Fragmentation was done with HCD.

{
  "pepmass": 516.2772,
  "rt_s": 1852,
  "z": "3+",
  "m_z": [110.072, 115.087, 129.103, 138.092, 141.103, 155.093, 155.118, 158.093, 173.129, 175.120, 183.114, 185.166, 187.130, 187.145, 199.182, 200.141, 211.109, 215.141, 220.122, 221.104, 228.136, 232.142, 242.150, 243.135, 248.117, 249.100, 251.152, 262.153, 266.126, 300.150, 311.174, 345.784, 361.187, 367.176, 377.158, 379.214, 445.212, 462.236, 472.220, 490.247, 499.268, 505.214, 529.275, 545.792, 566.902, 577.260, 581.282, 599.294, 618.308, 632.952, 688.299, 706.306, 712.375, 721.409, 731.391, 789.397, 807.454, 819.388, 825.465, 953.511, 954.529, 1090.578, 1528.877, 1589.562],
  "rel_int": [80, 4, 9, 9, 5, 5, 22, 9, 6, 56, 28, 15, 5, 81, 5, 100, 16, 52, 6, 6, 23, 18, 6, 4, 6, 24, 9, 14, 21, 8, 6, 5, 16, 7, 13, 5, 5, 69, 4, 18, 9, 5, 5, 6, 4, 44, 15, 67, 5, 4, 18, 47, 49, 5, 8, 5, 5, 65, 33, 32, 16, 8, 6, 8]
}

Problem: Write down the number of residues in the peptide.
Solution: 13 residues.

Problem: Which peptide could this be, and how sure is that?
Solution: {"NLTQHQLLHTGER": "almost certain, 99%"}

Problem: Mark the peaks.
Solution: {"Imm-H": 110.072, "y1-NH3": 158.093, "y1": 175.120, "internal LT-CO": 187.145, "a2": 200.141, "b2-NH3": 211.109, "internal LT": 215.141, "b2": 228.136, "internal QL": 242.150, "internal LH": 251.152, "internal QH": 266.126, "y5(2+)": 300.150, "b3-H2O": 311.174, "y3": 361.187, "internal TQH": 367.176, "internal HQL": 379.214, "y4-NH3": 445.212, "y4": 462.236, "y9(2+)": 545.792, "y5-H2O": 581.282, "y5": 599.294, "y6": 712.375, "y7-H2O": 807.454, "y7": 825.465, "y8": 953.511, "y9": 1090.578}

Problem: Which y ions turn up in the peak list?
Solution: y1, y3, y4, y5, y6, y7, y8 and y9.

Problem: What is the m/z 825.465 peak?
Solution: Identity of m/z 825.465: y7 - the last 7 residues (LLHTGER), charge 1+.